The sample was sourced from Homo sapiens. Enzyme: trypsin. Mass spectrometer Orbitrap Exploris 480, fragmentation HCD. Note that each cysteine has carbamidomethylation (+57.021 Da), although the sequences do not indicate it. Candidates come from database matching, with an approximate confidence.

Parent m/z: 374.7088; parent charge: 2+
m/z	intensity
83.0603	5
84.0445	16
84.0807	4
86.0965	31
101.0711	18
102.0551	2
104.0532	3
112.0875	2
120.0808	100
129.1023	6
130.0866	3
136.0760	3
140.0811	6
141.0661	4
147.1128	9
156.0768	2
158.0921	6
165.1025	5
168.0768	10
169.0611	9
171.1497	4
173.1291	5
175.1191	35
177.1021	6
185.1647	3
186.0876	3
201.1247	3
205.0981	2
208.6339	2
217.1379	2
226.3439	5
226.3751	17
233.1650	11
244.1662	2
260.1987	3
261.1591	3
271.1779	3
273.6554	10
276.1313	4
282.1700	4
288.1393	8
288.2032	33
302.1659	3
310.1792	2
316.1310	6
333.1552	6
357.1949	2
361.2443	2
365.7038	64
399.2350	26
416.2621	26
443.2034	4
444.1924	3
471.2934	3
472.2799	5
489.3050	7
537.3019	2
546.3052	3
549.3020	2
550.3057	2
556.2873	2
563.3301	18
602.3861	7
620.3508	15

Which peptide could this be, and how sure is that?
QFGAGIR
Chance of being right: 0.85

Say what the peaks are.
84.0445 → Imm-Q-NH3
86.0965 → Imm-L/I
101.0711 → a1
112.0875 → Imm-R-NH3
120.0808 → Imm-F
158.0921 → y1-NH3
175.1191 → y1
177.1021 → internal FG-CO
186.0876 → internal GAG
205.0981 → internal FG
208.6339 → y4++
271.1779 → y2-NH3
276.1313 → b2
288.2032 → y2
302.1659 → y6-NH3++
316.1310 → b3-NH3
333.1552 → b3
365.7038 → p-H2O++
399.2350 → y4-NH3
416.2621 → y4
443.2034 → b5-H2O
444.1924 → b5-NH3
556.2873 → b6-H2O
620.3508 → y6

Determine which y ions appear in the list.
y1, y2, y4 and y6.

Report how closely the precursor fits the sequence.
The error is +0.4 ppm relative to the theoretical m/z of 374.7087.

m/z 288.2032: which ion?
Identity of m/z 288.2032: y2 - the last 2 residues (IR), charge 1+.